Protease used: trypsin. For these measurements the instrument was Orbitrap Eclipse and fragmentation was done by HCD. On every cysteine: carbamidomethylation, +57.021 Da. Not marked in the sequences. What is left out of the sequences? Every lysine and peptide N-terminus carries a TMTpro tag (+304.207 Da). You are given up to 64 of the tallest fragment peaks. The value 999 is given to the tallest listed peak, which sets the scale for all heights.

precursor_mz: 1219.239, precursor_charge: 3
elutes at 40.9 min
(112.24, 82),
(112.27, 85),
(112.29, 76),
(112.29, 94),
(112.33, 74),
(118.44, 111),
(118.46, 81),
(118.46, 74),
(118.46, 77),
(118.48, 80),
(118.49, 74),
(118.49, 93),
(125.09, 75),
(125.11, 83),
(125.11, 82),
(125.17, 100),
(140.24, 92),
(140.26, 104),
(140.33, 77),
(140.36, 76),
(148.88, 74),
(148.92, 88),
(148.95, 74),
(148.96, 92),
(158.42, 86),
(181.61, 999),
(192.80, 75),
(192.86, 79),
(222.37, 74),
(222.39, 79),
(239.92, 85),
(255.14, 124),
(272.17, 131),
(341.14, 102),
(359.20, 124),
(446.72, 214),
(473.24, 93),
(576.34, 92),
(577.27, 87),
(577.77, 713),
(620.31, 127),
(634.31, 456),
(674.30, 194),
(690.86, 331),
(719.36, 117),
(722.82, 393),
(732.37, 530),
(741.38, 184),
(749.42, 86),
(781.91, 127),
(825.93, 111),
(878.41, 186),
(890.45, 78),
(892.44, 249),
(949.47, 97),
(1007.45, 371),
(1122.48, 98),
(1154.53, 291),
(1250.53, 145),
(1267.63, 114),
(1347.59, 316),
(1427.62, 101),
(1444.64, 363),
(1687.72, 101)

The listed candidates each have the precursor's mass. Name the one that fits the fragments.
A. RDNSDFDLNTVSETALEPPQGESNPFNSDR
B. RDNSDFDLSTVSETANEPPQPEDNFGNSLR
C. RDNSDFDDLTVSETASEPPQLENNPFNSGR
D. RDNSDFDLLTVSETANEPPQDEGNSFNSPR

Best fit: D
Tally of matched b and y ions: 13 for A, 7 for B, 5 for C and 23 for D.

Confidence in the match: 99%
Peak assignments: 255.14 -> y2-NH3 | 272.17 -> y2 | 341.14 -> int. NEP | 359.20 -> y3 | 446.72 -> b5^2 | 473.24 -> y4 | 576.34 -> b2 | 577.77 -> b7^2 | 620.31 -> y5 | 634.31 -> b8^2 | 674.30 -> y12^2 | 690.86 -> b9^2 | 722.82 -> y13^2 | 732.37 -> b10-H2O^2 | 741.38 -> b10^2 | 781.91 -> b11-H2O^2 | 878.41 -> y8 | 892.44 -> b5 | 949.47 -> b14^2 | 1007.45 -> y9 | 1122.48 -> y10 | 1154.53 -> b7 | 1250.53 -> y11 | 1267.63 -> b8 | 1347.59 -> y12 | 1427.62 -> y13-NH3 | 1444.64 -> y13 | 1687.72 -> y15